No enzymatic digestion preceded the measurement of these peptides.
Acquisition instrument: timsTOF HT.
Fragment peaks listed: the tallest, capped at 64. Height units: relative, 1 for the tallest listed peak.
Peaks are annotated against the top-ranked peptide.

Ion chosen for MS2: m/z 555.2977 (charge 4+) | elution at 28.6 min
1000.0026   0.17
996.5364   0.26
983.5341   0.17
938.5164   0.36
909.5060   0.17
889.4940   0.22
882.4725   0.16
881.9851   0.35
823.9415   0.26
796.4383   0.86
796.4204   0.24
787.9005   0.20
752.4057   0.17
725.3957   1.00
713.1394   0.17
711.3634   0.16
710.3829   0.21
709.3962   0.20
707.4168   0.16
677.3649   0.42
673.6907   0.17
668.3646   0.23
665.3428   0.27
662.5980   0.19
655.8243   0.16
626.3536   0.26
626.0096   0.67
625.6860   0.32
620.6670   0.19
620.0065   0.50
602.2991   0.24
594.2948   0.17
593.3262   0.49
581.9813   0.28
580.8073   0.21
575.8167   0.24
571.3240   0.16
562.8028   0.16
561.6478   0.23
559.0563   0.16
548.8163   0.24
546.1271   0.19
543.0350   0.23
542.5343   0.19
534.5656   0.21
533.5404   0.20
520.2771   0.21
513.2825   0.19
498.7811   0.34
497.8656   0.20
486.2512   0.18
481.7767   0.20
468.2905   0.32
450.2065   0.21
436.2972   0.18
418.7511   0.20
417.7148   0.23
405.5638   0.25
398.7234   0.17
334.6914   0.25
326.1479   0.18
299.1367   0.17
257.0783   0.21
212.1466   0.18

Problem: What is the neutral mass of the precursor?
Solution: 2217.162 Da, obtained as 4 × (m/z − 1.00728).

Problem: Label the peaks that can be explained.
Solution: y5+ at 571.3240; y6+ +P at 668.3646; y6++ at 334.6914; y7+ +G at 725.3957; y8+ +A at 796.4383; y8++ at 398.7234; y9+ +L at 909.5060; y10+ +S at 996.5364; y10++ at 498.7811; y11++ +Q at 562.8028; y16++ at 889.4940; y16+++ at 593.3262; y17+++ +P at 625.6860; y19+++ +GS at 673.6907; y13-H2O++ at 711.3634; b4-H2O+ at 326.1479

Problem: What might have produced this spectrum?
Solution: AQGSPPLKEWQSLAGPHSSKL
Match confidence: 99%

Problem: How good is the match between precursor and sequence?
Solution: theoretical_mz=555.2958; error=+3.4 ppm.

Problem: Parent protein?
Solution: Peroxisomal bifunctional enzyme (Ehhadh, Q9DBM2), residues 698 to 718.

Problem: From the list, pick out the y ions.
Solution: y5, y6, y7, y8, y9, y10, y11, y16, y17 and y19.

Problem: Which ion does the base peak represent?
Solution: m/z 725.3957 corresponds to y7+, i.e. the last 7 residues (GPHSSKL), charge 1+.